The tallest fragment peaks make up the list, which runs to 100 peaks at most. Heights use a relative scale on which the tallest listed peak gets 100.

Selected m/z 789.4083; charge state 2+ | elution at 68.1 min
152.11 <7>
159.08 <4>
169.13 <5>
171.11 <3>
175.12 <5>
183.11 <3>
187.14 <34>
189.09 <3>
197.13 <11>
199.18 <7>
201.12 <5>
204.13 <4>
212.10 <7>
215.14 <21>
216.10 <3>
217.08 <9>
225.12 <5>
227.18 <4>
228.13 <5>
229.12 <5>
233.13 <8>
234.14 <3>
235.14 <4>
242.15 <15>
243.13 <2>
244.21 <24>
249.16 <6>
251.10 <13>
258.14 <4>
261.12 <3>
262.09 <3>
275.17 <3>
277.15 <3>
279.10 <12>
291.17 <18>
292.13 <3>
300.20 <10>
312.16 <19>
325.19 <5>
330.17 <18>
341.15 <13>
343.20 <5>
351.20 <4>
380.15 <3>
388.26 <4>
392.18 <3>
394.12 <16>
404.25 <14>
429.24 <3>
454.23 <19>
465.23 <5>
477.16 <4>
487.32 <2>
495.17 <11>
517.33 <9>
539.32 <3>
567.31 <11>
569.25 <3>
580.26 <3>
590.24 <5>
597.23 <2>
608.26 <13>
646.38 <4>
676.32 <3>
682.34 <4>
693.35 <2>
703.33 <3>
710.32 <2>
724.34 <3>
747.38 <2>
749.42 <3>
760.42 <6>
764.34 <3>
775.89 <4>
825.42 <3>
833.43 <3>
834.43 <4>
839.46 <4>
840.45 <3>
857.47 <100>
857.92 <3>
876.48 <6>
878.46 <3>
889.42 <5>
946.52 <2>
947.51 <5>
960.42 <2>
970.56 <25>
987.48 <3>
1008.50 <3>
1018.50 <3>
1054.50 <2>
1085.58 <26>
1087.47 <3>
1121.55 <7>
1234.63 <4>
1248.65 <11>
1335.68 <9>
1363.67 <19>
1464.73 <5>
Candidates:
  LTDYDLPNELIGSK (firm)
Modified residues: none | Formula: C70H112N16O25 | Calculated monoisotopic mass: 1576.7985 Da | Backbone bonds with an ion: 12 of 13 | Neutral mass: 1576.802 Da
Fragment assignments:
857.47	y8
187.14	a2
1085.58	y10
970.56	y9
215.14	b2
454.23	internal LPNE
1363.67	y12
312.16	b3-H2O
330.17	b3
291.17	y3
394.12	internal DYD
404.25	y4
251.10	internal DY-CO
341.15	internal PNE
608.26	b5
279.10	internal DY
1248.65	y11
567.31	internal PNELI
197.13	b2-H2O
495.17	internal TDYD
217.08	internal TD
517.33	y5
199.18	internal LI-CO
212.10	internal PN
760.42	y7
1464.73	y13
590.24	b5-H2O
229.12	internal DL
225.12	internal EL-H2O
201.12	internal DL-CO
325.19	internal LPN
258.14	internal IGS
646.38	y6
682.34	y12++
839.46	y8-H2O
227.18	internal LI
234.14	y2
392.18	internal YDL
580.26	a5
840.45	y8-NH3
703.33	b6-H2O
171.11	internal IG
380.15	internal TDY
429.24	y8++
189.09	internal TD-CO
243.13	internal EL

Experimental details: Organism: Entamoeba histolytica HM-1:IMSS. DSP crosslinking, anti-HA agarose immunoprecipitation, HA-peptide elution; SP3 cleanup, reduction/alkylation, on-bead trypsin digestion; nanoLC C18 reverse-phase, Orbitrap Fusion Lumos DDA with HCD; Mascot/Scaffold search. Sample conditions: strain: HM-1:IMSS; material: trophozoites; genotype: empty vector (pEhEx-HA mock); treatment: DSP crosslinking; medium: BIS medium; extract: anti-HA co-immunoprecipitation eluate. Protein digestion was performed with trypsin. Data acquired on Orbitrap Fusion Lumos.